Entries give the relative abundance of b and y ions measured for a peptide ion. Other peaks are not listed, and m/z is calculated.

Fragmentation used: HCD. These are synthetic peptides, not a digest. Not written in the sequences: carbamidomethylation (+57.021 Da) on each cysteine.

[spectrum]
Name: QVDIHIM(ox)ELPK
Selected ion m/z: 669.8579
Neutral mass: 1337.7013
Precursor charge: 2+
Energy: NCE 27
m/z, I(rel), ion
147.113, 77, y1
228.134, 184, b2
244.166, 999, y2
343.161, 200, b3
357.250, 154, y3
442.239, 230, y7^2
456.245, 77, b4
486.292, 31, y4
491.737, 31, b8^2
498.781, 184, y8^2
548.279, 77, b9^2
556.294, 400, y9^2
593.304, 108, b5
605.829, 123, y10^2
633.328, 277, y5
706.388, 92, b6
746.412, 261, y6
883.471, 446, y7
982.466, 77, b8
996.555, 138, y8
1095.550, 307, b9
1111.582, 507, y9

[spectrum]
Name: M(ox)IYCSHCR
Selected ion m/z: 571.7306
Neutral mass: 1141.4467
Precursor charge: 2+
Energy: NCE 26
m/z, I(rel), ion
175.119, 80, y1
261.127, 310, b2
335.150, 150, y2
424.190, 220, b3
441.671, 280, y6^2
472.209, 80, y3
498.213, 100, y7^2
559.241, 280, y4
719.271, 509, y5
808.312, 70, b6
882.335, 999, y6
995.419, 70, y7

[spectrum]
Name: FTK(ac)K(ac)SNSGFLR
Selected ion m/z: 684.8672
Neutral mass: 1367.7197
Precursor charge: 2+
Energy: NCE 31
m/z, I(rel), ion
175.119, 130, y1
249.123, 50, b2
288.203, 80, y2
419.229, 80, b3
435.271, 40, y3
439.224, 10, b7^2
475.756, 30, y8^2
492.293, 120, y4
560.809, 300, y9^2
579.325, 150, y5
589.334, 50, b4
611.333, 80, y10^2
676.366, 70, b5
693.368, 190, y6
780.400, 999, y7
950.505, 779, y8
1120.611, 290, y9
1221.659, 30, y10

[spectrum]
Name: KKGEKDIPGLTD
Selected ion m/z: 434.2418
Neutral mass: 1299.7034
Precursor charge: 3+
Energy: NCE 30
m/z, I(rel), ion
129.102, 440, b2^2
134.045, 999, y1
235.092, 739, y2
257.197, 50, b2
286.182, 30, b5^2
343.695, 50, b6^2
400.237, 120, b7^2
443.261, 50, b4
448.764, 70, b8^2
477.274, 679, b9^2
502.251, 60, y5
533.816, 749, b10^2
571.356, 50, b5
584.340, 160, b11^2
686.383, 70, b6
799.467, 270, b7
953.541, 70, b9
1066.625, 40, b10

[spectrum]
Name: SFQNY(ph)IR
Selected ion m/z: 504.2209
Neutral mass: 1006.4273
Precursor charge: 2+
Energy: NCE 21
m/z, I(rel), ion
175.119, 60, y1
235.108, 490, b2
288.203, 150, y2
363.166, 150, b3
387.171, 999, y5^2
460.705, 260, y6^2
477.209, 50, b4
531.233, 170, y3
645.276, 779, y4
720.239, 60, b5
773.334, 350, y5
833.323, 10, b6

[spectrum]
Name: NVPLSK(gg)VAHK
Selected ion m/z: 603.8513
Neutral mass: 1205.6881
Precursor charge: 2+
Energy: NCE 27
m/z, I(rel), ion
147.113, 20, y1
214.119, 110, b2
284.172, 10, y2
497.296, 999, y8^2
546.830, 20, y9^2
696.415, 10, y5
783.447, 40, y6
896.531, 20, y7
993.584, 420, y8

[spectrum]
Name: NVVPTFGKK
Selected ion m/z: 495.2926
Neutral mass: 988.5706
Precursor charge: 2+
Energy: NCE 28
m/z, I(rel), ion
147.113, 10, y1
214.119, 579, b2
313.187, 220, b3
332.229, 20, y3
339.203, 50, y6^2
388.737, 60, y7^2
479.298, 20, y4
580.345, 20, y5
677.398, 999, y6
776.466, 659, y7

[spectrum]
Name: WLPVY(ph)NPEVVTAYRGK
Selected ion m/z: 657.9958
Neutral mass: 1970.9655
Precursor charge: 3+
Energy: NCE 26
m/z, I(rel), ion
147.113, 20, y1
300.171, 100, b2
447.264, 20, y8^2
523.299, 10, y4
594.336, 20, y5
695.383, 80, y6
738.848, 40, y12^2
794.452, 50, y7
836.908, 999, y14^2
1079.460, 20, b8
1119.616, 30, y10

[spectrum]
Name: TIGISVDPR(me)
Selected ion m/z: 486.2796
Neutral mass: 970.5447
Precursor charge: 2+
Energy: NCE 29
m/z, I(rel), ion
189.135, 40, y1
215.139, 200, b2
272.160, 190, b3
286.187, 999, y2
385.245, 10, b4
401.214, 10, y3
500.283, 20, y4
587.315, 180, y5
700.399, 30, y6
757.420, 509, y7

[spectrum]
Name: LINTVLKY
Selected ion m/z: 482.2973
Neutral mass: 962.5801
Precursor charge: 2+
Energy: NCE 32
m/z, I(rel), ion
182.081, 999, y1
227.175, 270, b2
310.176, 579, y2
341.218, 130, b3
423.260, 240, y3
522.329, 140, y4
737.419, 609, y6
850.503, 230, y7